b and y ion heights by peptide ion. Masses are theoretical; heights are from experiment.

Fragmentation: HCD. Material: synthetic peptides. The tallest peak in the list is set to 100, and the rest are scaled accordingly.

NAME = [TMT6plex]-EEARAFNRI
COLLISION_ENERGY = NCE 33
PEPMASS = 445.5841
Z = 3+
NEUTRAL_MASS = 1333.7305
mass/charge|norm. int.|ion
132.102|3|y1
275.161|1|y4²⁺
288.203|1|y2
358.200|20|b4²⁺
359.213|21|b1
388.730|2|y6²⁺
393.719|6|b5²⁺
424.248|100|y7²⁺
467.253|9|b6²⁺
488.255|79|b2
488.770|8|y8²⁺
524.275|17|b7²⁺
549.314|14|y4
559.292|10|b3
620.352|19|y5
$$$$

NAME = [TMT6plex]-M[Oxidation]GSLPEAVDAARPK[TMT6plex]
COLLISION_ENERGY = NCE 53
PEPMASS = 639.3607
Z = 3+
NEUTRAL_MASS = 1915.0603
mass/charge|norm. int.|ion
237.168|5|y2²⁺
350.737|2|y4²⁺
376.276|33|y1
377.206|2|b1
386.256|27|y5²⁺
434.227|2|b2
443.769|1|y6²⁺
473.328|100|y2
521.259|9|b3
528.822|3|y8²⁺
629.430|1|y3
634.343|9|b4
641.869|5|y10²⁺
700.467|1|y4
771.504|18|y5
886.531|4|y6
985.599|1|y7
1056.636|3|y8
1185.679|2|y9
1282.732|4|y10
$$$$

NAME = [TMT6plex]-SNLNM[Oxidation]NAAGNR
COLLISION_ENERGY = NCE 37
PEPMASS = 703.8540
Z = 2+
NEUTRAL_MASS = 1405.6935
mass/charge|norm. int.|ion
175.119|94|y1
289.162|11|y2
317.202|64|b1
346.183|22|y3
417.220|25|y4
431.245|86|b2
488.258|28|y5
544.329|72|b3
602.300|44|y6
658.372|100|b4
749.336|6|y7
805.408|8|b5
863.379|8|y8
919.451|11|b6
990.488|14|b7
1061.525|8|b8
1118.546|8|b9
1232.589|8|b10
$$$$

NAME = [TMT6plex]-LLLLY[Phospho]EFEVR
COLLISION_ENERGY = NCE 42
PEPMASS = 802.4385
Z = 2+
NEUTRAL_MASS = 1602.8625
mass/charge|norm. int.|ion
175.119|82|y1
274.187|90|y2
343.254|100|b1
403.230|9|y3
456.338|74|b2
550.298|26|y4
569.422|68|b3
679.341|6|y5
682.506|48|b4
922.371|7|y6
925.536|15|b5
1035.455|8|y7
1054.579|16|b6
1148.539|12|y8
1201.647|3|b7
1261.623|10|y9
1330.690|2|b8
$$$$

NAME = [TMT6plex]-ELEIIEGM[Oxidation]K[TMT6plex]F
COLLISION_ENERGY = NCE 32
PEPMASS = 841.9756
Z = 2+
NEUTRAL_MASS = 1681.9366
mass/charge|norm. int.|ion
166.086|6|y1
359.213|60|b1
472.297|34|b2
523.344|43|y2
601.339|100|b3
670.380|5|y3
714.424|86|b4
759.436|54|b9²⁺
827.508|71|b5
856.444|35|y5
956.550|69|b6
969.528|33|y6
1013.572|17|b7
1082.612|20|y7
1211.654|15|y8
1324.738|17|y9
$$$$

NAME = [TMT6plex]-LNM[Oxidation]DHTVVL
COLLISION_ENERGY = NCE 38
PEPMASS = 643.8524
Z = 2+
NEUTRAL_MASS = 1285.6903
mass/charge|norm. int.|ion
231.170|8|y2
343.254|4|b1
428.713|80|b5²⁺
457.297|4|b2
479.237|100|b6²⁺
528.771|13|b7²⁺
578.305|4|b8²⁺
604.333|4|b3
719.360|23|b4
856.418|4|b5
957.466|1|b6
$$$$

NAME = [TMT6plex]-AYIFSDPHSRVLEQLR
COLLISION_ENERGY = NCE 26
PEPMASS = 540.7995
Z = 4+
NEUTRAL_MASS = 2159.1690
mass/charge|norm. int.|ion
175.119|2|y1
301.207|2|b1
379.888|7|y9³⁺
412.239|100|y10³⁺
416.262|2|y3
450.581|2|y11³⁺
464.271|29|b2
479.592|5|y12³⁺
500.799|11|y8²⁺
528.615|9|y13³⁺
545.304|2|y4
569.328|20|y9²⁺
577.355|62|b3
617.854|85|y10²⁺
658.388|2|y5
675.368|16|y11²⁺
718.884|50|y12²⁺
724.423|13|b4
792.418|29|y13²⁺
811.455|4|b5
848.960|1|y14²⁺
926.482|61|b6
$$$$

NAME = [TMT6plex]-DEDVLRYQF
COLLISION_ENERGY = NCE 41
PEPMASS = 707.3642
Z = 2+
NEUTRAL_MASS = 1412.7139
mass/charge|norm. int.|ion
166.086|5|y1
294.145|2|y2
345.197|15|b1
457.208|1|y3
474.240|10|b2
479.264|15|b6²⁺
560.795|2|b7²⁺
589.267|100|b3
613.309|7|y4
624.825|3|b8²⁺
688.335|60|b4
726.393|5|y5
801.419|20|b5
825.462|34|y6
940.489|28|y7
1069.531|22|y8
$$$$

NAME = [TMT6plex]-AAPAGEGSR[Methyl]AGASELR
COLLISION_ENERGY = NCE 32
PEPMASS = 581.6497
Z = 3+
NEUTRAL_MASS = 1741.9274
mass/charge|norm. int.|ion
175.119|12|y1
288.203|51|y2
301.207|5|b1
372.244|8|b2
504.278|1|y4
509.275|23|y10²⁺
520.788|4|b9²⁺
540.334|3|b4
556.307|1|b10²⁺
575.315|2|y5
597.356|3|b5
620.336|2|b12²⁺
632.336|6|y6
663.852|6|b13²⁺
686.352|15|y14²⁺
703.373|8|y7
721.871|8|y15²⁺
726.398|11|b6
728.373|100|b14²⁺
783.420|2|b7
784.915|16|b15²⁺
870.452|1|b8
$$$$